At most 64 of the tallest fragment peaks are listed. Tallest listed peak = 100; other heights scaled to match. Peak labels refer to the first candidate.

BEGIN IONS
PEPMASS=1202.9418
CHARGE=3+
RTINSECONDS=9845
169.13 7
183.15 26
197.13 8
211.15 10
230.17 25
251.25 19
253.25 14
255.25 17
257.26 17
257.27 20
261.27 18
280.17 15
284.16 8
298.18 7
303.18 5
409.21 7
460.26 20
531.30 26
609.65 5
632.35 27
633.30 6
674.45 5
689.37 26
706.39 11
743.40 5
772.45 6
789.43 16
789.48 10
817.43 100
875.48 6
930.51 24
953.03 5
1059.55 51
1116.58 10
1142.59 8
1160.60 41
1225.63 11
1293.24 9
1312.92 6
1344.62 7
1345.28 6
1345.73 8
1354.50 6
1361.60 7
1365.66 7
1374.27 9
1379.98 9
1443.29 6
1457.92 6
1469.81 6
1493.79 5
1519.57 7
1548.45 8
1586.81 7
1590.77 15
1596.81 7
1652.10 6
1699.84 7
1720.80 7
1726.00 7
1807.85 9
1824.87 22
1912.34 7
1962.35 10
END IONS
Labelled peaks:
m/z 303.18: y2
m/z 789.48: y4
m/z 1225.63: y8
m/z 1590.77: y11
m/z 1824.87: y13
m/z 460.26: b2
m/z 531.30: b3
m/z 632.35: b4
m/z 689.37: b5
m/z 817.43: b6
m/z 930.51: b7
m/z 1059.55: b8
m/z 1160.60: b9
m/z 1586.81: b13
m/z 772.45: y4-NH3
m/z 1807.85: y13-NH3
m/z 1142.59: b9-H2O
m/z 789.43: a6
m/z 169.13: int(PV-CO)
m/z 183.15: int(PI-CO)
m/z 197.13: int(PV)
m/z 211.15: int(PI)
m/z 280.17: int(PIS-H2O)
m/z 284.16: int(PVS)
m/z 298.18: int(PIS)
m/z 230.17: tag ion
Putative IDs:
#1 (tmt)-TEATGQIETPISEPVSFSFMFSSDK(tmt)EQR - near certain, 99%
Modifications: a TMT 6/10/11-plex tag on the N-terminus and a TMT 6/10/11-plex tag on K25; Precursor error: +2.0 ppm; Order not fixed by the main ion series: T1-E2, P10-E13, P14-V15, S16-F17, S18-M20, F21-D24, K25-E26, Q27-R28

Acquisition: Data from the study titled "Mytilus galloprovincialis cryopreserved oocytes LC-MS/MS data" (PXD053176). The material is from Mytilus galloprovincialis. Recorded for this sample: material: oocytes; multiplexed conditions: seawater control, DMSO 1.5 M, ethylene glycol 1.5 M, each cryoprotectant with flash freezing or monitored slow freezing; fraction: 6. The peptides come from proteins digested with trypsin. Data were collected on LTQ Orbitrap Elite.